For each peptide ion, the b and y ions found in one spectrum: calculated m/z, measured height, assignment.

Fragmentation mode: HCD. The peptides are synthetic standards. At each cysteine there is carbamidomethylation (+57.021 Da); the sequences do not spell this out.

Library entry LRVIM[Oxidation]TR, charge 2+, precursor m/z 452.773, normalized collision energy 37
175.119	100	y1
270.192	36	b2
276.167	18	y2
369.261	18	b3
396.231	3	y6^2+
423.202	6	y3
482.345	38	b4
536.286	12	y4
629.380	8	b5
635.354	18	y5

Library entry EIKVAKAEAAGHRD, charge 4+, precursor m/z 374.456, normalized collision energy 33
134.045	2	y1
214.106	37	y3^2+
242.617	29	y4^2+
276.132	1	y8^3+
278.135	30	y5^2+
290.146	25	y2
313.654	36	y6^2+
318.830	5	y9^3+
342.509	6	y10^3+
375.532	7	y11^3+
378.175	14	y7^2+
413.694	28	y8^2+
418.230	8	y12^3+
427.205	31	y3
470.297	3	b4
477.741	21	y9^2+
484.226	100	y4
513.260	19	y10^2+
541.334	2	b5
555.263	61	y5
562.794	10	y11^2+
626.300	58	y6
626.841	2	y12^2+
755.343	15	y7
826.380	20	y8
954.475	2	y9

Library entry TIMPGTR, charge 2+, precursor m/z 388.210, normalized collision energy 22
175.119	1	y1
215.139	54	b2
215.624	7	y4^2+
281.144	16	y5^2+
333.188	2	y3
346.180	4	b3
430.241	78	y4
561.281	100	y5
674.365	2	y6